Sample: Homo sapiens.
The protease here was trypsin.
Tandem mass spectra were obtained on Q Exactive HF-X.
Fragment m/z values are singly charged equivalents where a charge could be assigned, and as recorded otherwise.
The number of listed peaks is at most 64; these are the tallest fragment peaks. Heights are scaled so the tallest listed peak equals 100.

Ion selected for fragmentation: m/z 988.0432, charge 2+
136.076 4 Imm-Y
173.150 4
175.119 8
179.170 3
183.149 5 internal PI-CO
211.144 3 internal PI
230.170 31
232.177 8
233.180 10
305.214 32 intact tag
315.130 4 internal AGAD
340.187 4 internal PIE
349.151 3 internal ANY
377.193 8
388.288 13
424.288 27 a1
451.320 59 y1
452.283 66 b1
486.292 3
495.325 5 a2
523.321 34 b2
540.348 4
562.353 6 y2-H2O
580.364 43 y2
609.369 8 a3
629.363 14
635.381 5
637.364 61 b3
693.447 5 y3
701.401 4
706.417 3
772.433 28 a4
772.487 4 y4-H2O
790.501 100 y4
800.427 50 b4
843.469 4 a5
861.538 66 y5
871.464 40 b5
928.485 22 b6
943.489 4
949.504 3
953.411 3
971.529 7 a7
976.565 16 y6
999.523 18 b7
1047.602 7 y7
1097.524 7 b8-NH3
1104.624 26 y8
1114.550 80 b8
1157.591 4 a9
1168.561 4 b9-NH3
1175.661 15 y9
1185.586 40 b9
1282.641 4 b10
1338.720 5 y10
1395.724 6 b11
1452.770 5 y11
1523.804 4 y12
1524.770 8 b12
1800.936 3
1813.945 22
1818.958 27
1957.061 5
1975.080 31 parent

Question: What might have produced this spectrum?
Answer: (tmtpro)-FANYAGADAPIEK(tmtpro)
How sure: high

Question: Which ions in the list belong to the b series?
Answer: b1, b2, b3, b4, b5, b6, b7, b8, b9, b10, b11 and b12.

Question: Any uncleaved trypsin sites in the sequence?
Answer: No missed cleavages.

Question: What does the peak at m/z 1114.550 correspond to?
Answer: m/z: 1114.550 | Ion: b8 | Description: the first 8 residues (FANYAGAD), charge 1+

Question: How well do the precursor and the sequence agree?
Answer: We calculate m/z 988.0427, so the error is +0.5 ppm.